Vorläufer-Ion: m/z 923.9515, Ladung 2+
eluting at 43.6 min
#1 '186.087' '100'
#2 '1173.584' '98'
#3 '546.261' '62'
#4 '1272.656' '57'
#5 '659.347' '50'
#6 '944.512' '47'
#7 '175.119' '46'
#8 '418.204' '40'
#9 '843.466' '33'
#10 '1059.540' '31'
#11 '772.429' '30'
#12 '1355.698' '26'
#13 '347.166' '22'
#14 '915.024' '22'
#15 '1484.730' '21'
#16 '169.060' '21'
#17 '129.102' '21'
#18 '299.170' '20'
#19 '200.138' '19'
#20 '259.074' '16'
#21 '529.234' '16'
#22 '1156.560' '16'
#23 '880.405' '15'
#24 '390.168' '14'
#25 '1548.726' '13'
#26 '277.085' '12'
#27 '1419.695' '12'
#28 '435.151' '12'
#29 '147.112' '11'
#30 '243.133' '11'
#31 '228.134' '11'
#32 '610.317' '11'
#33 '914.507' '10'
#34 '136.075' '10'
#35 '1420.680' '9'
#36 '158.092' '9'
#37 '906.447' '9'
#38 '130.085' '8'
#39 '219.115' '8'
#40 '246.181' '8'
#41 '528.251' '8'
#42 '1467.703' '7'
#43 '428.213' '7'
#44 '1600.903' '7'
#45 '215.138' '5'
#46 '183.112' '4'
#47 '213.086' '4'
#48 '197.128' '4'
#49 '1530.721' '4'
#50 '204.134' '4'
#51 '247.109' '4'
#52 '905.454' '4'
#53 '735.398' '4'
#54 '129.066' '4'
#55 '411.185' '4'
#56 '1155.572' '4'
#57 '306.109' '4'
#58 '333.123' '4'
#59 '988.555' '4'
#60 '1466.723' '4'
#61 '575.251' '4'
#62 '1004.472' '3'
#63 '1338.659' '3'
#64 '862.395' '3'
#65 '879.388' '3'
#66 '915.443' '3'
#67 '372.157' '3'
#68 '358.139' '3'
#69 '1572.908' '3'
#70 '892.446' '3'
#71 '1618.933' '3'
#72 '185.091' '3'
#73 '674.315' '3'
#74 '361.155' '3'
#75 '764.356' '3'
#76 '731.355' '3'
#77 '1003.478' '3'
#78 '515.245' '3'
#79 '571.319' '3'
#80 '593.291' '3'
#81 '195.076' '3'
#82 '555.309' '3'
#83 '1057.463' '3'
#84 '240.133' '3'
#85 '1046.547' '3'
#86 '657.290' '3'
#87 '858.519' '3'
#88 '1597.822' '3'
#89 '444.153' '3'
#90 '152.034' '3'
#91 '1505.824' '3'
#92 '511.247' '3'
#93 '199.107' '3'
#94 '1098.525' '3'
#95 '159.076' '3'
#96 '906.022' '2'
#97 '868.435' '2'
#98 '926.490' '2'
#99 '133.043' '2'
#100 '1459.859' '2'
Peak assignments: 175.119 -> y1 +R, 347.166 -> y3 +GD, 418.204 -> y4 +A, 546.261 -> y5 +Q, 659.347 -> y6 +I, 772.429 -> y7 +L, 843.466 -> y8 +A, 944.512 -> y9 +T, 1059.540 -> y10 +D, 1173.584 -> y11 +N, 1272.656 -> y12 +V, 1419.695 -> y13 +M(ox), 1548.726 -> y14 +E, 186.087 -> b2 +GQ, 299.170 -> b3 +I, 428.213 -> b4 +E, 575.251 -> b5 +M(ox), 674.315 -> b6 +V, 528.251 -> y5-H2O, 529.234 -> y5-NH3, 1155.572 -> y11-H2O, 1156.560 -> y11-NH3, 1484.730 -> y14-CH4SO, 1530.721 -> y14-H2O, 1597.822 -> y15-CH4SO, 169.060 -> b2-NH3, 411.185 -> b4-NH3, 511.247 -> b5-CH4SO, 610.317 -> b6-CH4SO, 657.290 -> b6-NH3, 1057.463 -> b10-H2O, 158.092 -> a2, 915.443 -> prec-NH3^2, 129.066 -> int. AG, 215.138 -> int. IE-CO, 219.115 -> int. M(ox)V-CO, 243.133 -> int. IE, 247.109 -> int. M(ox)V, 259.074 -> int. EM(ox)-H2O, 277.085 -> int. EM(ox), 361.155 -> int. M(ox)VN, 372.157 -> int. IEM(ox)-H2O, 390.168 -> int. IEM(ox)
Possible sequences:
#1 GQIEM(ox)VNDTALIQAGDR - high, 99%
PTMs: oxidation on M5 | Formula: C75H127N23O29S | Mass error: -0.3 ppm | Backbone bonds with an ion: 14 of 16 | Protein match: Large ribosomal subunit protein uL10-like insertion domain-containing protein (PTTT1_LOCUS16988, A0A8J9X1H6) | Residues: 150-166 | Precursor neutral mass: 1845.888 Da | Residues whose order the peaks leave open: G1-Q2, G15-D16

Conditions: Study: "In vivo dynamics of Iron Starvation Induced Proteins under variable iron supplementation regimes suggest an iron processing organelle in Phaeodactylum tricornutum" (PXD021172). Sample species: Phaeodactylum tricornutum. Sample details: material: cells. Enzymatic digestion was performed using trypsin. Mass spectrometer used: Q Exactive Plus.